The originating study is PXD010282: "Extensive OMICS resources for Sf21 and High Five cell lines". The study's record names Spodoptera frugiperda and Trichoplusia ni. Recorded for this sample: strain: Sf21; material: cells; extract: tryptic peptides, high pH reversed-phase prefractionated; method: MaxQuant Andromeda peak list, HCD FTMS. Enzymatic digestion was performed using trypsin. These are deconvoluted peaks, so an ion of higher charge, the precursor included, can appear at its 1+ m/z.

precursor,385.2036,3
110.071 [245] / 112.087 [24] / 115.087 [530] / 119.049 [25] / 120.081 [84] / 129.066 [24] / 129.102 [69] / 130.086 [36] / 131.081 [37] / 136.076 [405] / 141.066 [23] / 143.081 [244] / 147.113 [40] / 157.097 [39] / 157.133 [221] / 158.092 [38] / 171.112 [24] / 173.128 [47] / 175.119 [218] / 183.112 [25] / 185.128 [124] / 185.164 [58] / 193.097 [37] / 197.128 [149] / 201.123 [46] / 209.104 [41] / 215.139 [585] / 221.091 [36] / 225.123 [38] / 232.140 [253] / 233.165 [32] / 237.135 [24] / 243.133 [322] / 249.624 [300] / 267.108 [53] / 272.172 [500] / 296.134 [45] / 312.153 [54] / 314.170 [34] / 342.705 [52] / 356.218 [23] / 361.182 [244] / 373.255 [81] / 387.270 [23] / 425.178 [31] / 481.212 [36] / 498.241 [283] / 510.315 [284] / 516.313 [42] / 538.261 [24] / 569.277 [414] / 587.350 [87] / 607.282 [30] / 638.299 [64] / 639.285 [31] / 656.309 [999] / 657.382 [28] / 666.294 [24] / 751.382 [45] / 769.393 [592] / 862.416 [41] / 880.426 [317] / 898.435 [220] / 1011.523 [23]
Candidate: AALELSAHEGR, 99%
PTMs: none; Chemical formula: C48H80N16O17; Monoisotopic mass: 1152.5887 Da; Precursor error: +0.2 ppm; Cleavages seen: 9 of 10; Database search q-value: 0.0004; Residues whose order the peaks leave open: none
Assigned peaks:
imm(H)	110.071
imm(R-NH3)	112.087
a2	115.087
b2	143.081
internal AL-CO	157.133
y1-NH3	158.092
internal LS-CO	173.128
y1	175.119
internal LS-H2O	183.112
internal AL	185.128
internal LS	201.123
internal AH	209.104
internal LE-CO	215.139
internal LE-H2O	225.123
y2	232.140
internal LE	243.133
y4^2	249.624
internal HE	267.108
internal SAH	296.134
internal ALE	314.170
internal LEL	356.218
y3	361.182
internal SAHE	425.178
y4-NH3	481.212
y4	498.241
y5	569.277
y6-H2O	638.299
y6-NH3	639.285
y6	656.309
y7-H2O	751.382
y7	769.393
y8-H2O	880.426
y8	898.435
y9	1011.523